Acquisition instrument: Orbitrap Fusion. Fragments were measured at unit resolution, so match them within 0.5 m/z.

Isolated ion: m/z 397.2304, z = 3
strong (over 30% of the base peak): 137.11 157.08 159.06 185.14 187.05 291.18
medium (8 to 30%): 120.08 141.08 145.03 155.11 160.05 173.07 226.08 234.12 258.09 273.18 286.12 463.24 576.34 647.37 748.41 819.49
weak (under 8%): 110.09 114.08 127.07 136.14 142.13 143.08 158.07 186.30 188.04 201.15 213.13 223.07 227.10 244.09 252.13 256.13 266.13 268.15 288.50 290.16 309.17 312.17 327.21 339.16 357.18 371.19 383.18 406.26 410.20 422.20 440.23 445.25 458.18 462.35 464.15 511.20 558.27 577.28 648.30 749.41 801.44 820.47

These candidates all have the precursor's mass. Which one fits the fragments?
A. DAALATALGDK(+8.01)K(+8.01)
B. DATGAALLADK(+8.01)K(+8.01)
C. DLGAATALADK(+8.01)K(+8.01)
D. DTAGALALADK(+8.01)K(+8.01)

Select A (DAALATALGDK(+8.01)K(+8.01)). Totals of matched b and y ions: 13 for A, 5 for B, 5 for C and 4 for D.

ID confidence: very strong
Annotated peaks: 159.06 -> a2; 137.11 -> y1-H2O; 291.18 -> y2; 187.05 -> b2; 463.24 -> y4; 576.34 -> y5; 155.11 -> y1; 647.37 -> y6; 819.49 -> y8; 748.41 -> y7; 258.09 -> b3; 273.18 -> y2-H2O; 820.47 -> y8 isotope; 749.41 -> y7 isotope; 406.26 -> y3; 577.28 -> y5 isotope; 464.15 -> y4 isotope; 371.19 -> b4; 648.30 -> y6 isotope; 445.25 -> y4-H2O; 410.20 -> y8++